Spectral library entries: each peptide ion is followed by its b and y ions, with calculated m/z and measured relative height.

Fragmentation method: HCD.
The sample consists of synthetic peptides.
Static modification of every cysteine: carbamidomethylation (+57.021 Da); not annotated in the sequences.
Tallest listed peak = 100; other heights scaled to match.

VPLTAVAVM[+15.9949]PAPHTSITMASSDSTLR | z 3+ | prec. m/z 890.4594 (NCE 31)
1771.864 ... 22 "y17"
1603.774 ... 51 "y15"
1369.663 ... 42 "y13"
1268.615 ... 30 "y12"
1237.125 ... 27 "y24(2+)"
1181.583 ... 56 "y11"
1180.583 ... 67 "y23(2+)"
1130.059 ... 28 "y22(2+)"
1094.541 ... 49 "y21(2+)"
1068.499 ... 51 "y10"
1045.006 ... 72 "y20(2+)"
1009.488 ... 37 "y19(2+)"
967.451 ... 22 "y9"
959.953 ... 41 "y18(2+)"
898.507 ... 10 "b9"
886.436 ... 100 "y17(2+)"
836.411 ... 40 "y8"
802.391 ... 84 "y15(2+)"
765.374 ... 24 "y7"
751.471 ... 12 "b8"
678.342 ... 11 "y6"
652.403 ... 71 "b7"
581.366 ... 18 "b6"
482.297 ... 66 "b5"
476.283 ... 41 "y4"
411.260 ... 33 "b4"
310.213 ... 28 "b3"
197.128 ... 95 "b2"
175.119 ... 25 "y1"

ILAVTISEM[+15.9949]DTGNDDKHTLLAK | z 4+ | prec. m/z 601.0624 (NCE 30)
1002.981 ... 38 "y18(2+)"
974.523 ... 4 "b9"
952.457 ... 23 "y17(2+)"
895.915 ... 100 "y16(2+)"
852.399 ... 17 "y15(2+)"
810.520 ... 5 "y7"
787.878 ... 40 "y14(2+)"
763.386 ... 3 "y21(3+)"
714.360 ... 49 "y13(2+)"
702.012 ... 5 "y19(3+)"
682.425 ... 9 "y6"
668.990 ... 7 "y18(3+)"
656.846 ... 34 "y12(2+)"
635.307 ... 11 "y17(3+)"
606.323 ... 27 "y11(2+)"
597.612 ... 14 "y16(3+)"
577.812 ... 5 "y10(2+)"
545.366 ... 6 "y5"
525.587 ... 7 "y14(3+)"
498.329 ... 10 "b5"
463.277 ... 6 "y8(2+)"
444.318 ... 5 "y4"
405.763 ... 6 "y7(2+)"
397.281 ... 7 "b4"
331.234 ... 13 "y3"
298.213 ... 36 "b3"
227.175 ... 87 "b2"
218.150 ... 16 "y2"
147.113 ... 20 "y1"

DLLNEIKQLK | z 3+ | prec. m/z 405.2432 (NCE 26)
872.520 ... 5 "y7"
758.477 ... 9 "y6"
629.434 ... 7 "y5"
549.848 ... 3 "y9(2+)"
516.350 ... 7 "y4"
493.306 ... 100 "y8(2+)"
436.764 ... 35 "y7(2+)"
388.255 ... 3 "y3"
379.742 ... 3 "y6(2+)"
315.221 ... 3 "y5(2+)"
260.197 ... 3 "y2"
229.118 ... 12 "b2"
147.113 ... 7 "y1"

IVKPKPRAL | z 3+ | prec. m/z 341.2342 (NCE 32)
681.441 ... 100 "y6"
584.388 ... 10 "y5"
456.293 ... 44 "y4"
454.806 ... 3 "y8(2+)"
405.271 ... 9 "y7(2+)"
359.240 ... 1 "y3"
341.224 ... 11 "y6(2+)"
228.650 ... 1 "y4(2+)"
213.160 ... 1 "b2"

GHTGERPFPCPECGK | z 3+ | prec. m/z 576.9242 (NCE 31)
1139.505 ... 2 "b10"
1091.465 ... 5 "y9"
994.412 ... 1 "y8"
882.422 ... 3 "b8"
847.344 ... 15 "y7"
791.830 ... 1 "b14(2+)"
767.842 ... 100 "y13(2+)"
763.319 ... 2 "b13(2+)"
750.291 ... 5 "y6"
717.319 ... 48 "y12(2+)"
683.304 ... 3 "b12(2+)"
624.287 ... 4 "y10(2+)"
618.783 ... 1 "b11(2+)"
590.260 ... 25 "y5"
570.256 ... 7 "b10(2+)"
493.208 ... 1 "y4"
482.199 ... 1 "b5"
441.714 ... 4 "b8(2+)"
424.175 ... 5 "y7(2+)"
364.165 ... 23 "y3"
319.654 ... 2 "b6(2+)"
296.135 ... 14 "b3"
295.634 ... 1 "y5(2+)"
204.134 ... 14 "y2"
195.088 ... 87 "b2"
147.113 ... 7 "y1"

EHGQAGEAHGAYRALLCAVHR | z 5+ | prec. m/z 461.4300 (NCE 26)
890.955 ... 1 "y16(2+)"
868.482 ... 1 "y7"
831.411 ... 1 "b16(2+)"
797.923 ... 2 "y14(2+)"
780.327 ... 6 "b8"
774.869 ... 3 "b15(2+)"
762.404 ... 6 "y13(2+)"
755.398 ... 3 "y6"
709.290 ... 12 "b7"
693.875 ... 38 "y12(2+)"
665.364 ... 3 "y11(2+)"
664.655 ... 1 "b19(3+)"
642.314 ... 13 "y5"
631.632 ... 9 "b18(3+)"
629.846 ... 7 "y10(2+)"
617.985 ... 100 "y17(3+)"
607.953 ... 17 "b17(3+)"
594.306 ... 54 "y16(3+)"
580.247 ... 9 "b6"
575.298 ... 14 "y15(3+)"
554.610 ... 32 "b16(3+)"
532.284 ... 33 "y14(3+)"
523.226 ... 6 "b5"
516.915 ... 10 "b15(3+)"
508.605 ... 80 "y13(3+)"
482.283 ... 32 "y4"
470.263 ... 3 "y8(2+)"
462.919 ... 32 "y12(3+)"
459.197 ... 5 "b9(2+)"
452.189 ... 9 "b4"
443.912 ... 2 "y11(3+)"
411.246 ... 47 "y3"
378.203 ... 3 "y6(2+)"
355.149 ... 3 "b7(2+)"
324.130 ... 4 "b3"
321.661 ... 7 "y5(2+)"
312.178 ... 96 "y2"
290.627 ... 1 "b6(2+)"
267.109 ... 43 "b2"
262.117 ... 1 "b5(2+)"
241.645 ... 5 "y4(2+)"
206.127 ... 8 "y3(2+)"
175.119 ... 24 "y1"
156.593 ... 12 "y2(2+)"

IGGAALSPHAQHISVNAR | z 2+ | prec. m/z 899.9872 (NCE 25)
1439.775 ... 15 "b15"
1429.766 ... 16 "y13"
1340.707 ... 12 "b14"
1316.682 ... 33 "y12"
1253.675 ... 19 "b13"
1229.650 ... 100 "y11"
1140.591 ... 12 "b12"
1003.532 ... 17 "b11"
995.538 ... 22 "y9"
924.501 ... 19 "y8"
875.473 ... 11 "b10"
814.934 ... 19 "y16(2+)"
804.436 ... 19 "b9"
796.442 ... 22 "y7"
750.905 ... 19 "y14(2+)"
658.845 ... 21 "y12(2+)"
615.329 ... 47 "y11(2+)"
570.325 ... 16 "b7"
546.299 ... 38 "y5"
483.293 ... 14 "b6"
370.208 ... 21 "b5"
360.199 ... 11 "y3"

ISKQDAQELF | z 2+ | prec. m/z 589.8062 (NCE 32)
1065.521 ... 13 "y9"
1013.526 ... 12 "b9"
978.489 ... 13 "y8"
900.442 ... 90 "b8"
771.400 ... 34 "b7"
643.341 ... 23 "b6"
572.304 ... 15 "b5"
457.277 ... 13 "b4"
450.725 ... 28 "b8(2+)"
386.203 ... 14 "b7(2+)"
279.170 ... 43 "y2"
201.123 ... 20 "b2"
166.086 ... 100 "y1"

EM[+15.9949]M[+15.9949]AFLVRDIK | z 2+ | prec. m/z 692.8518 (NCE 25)
1238.591 ... 21 "b10"
1125.507 ... 54 "b9"
1108.618 ... 10 "y9"
1010.480 ... 1 "b8"
961.583 ... 11 "y8"
890.546 ... 17 "y7"
854.379 ... 1 "b7"
755.310 ... 2 "b6"
743.477 ... 18 "y6"
642.226 ... 4 "b5"
630.393 ... 13 "y5"
628.331 ... 21 "y10(2+)"
563.257 ... 7 "b9(2+)"
554.813 ... 8 "y9(2+)"
531.325 ... 16 "y4"
495.158 ... 5 "b4"
424.121 ... 2 "b3"
375.224 ... 4 "y3"
277.085 ... 8 "b2"
260.197 ... 100 "y2"
147.113 ... 22 "y1"

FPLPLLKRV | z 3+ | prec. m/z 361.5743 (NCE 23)
838.587 ... 1 "y7"
725.503 ... 40 "y6"
628.450 ... 4 "y5"
568.349 ... 2 "b5"
515.366 ... 7 "y4"
468.324 ... 83 "y8(2+)"
455.265 ... 1 "b4"
419.797 ... 32 "y7(2+)"
402.282 ... 7 "y3"
363.255 ... 100 "y6(2+)"
358.213 ... 2 "b3"
314.729 ... 2 "y5(2+)"
274.187 ... 1 "y2"
258.187 ... 1 "y4(2+)"
245.128 ... 3 "b2"
201.645 ... 1 "y3(2+)"